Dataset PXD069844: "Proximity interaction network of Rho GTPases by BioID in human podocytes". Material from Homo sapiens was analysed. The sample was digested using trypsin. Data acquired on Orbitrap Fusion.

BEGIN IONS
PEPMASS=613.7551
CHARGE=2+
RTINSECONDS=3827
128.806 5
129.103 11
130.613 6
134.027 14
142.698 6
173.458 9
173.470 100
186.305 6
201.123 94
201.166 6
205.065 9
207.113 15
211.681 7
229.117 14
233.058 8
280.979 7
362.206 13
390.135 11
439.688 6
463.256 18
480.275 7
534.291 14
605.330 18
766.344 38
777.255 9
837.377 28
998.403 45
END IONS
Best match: DIC[Carboxymethyl]AC[Carboxymethyl]AATGTGK (99%)
Formula: C47H79N13O21S2; Monoisotopic mass: 1225.4955 Da; Explained intensity: 61%; Bonds covered: 7 of 11; Protein: Probable ATP-dependent RNA helicase DDX27 (DDX27, Q96GQ7); Position in protein: 226-237; Protein's organism: Homo sapiens; Neutral mass: 1225.496 Da; Order taken from the database: D1-I2, G9-K12
Interpreted peaks:
129.103 y1-18
201.123 a2
205.065 C[Carboxymethyl]A-28 internal
229.117 b2
233.058 C[Carboxymethyl]A internal
362.206 y4
390.135 b3
463.256 y5
534.291 y6
605.330 y7
766.344 y8
837.377 y9
998.403 y10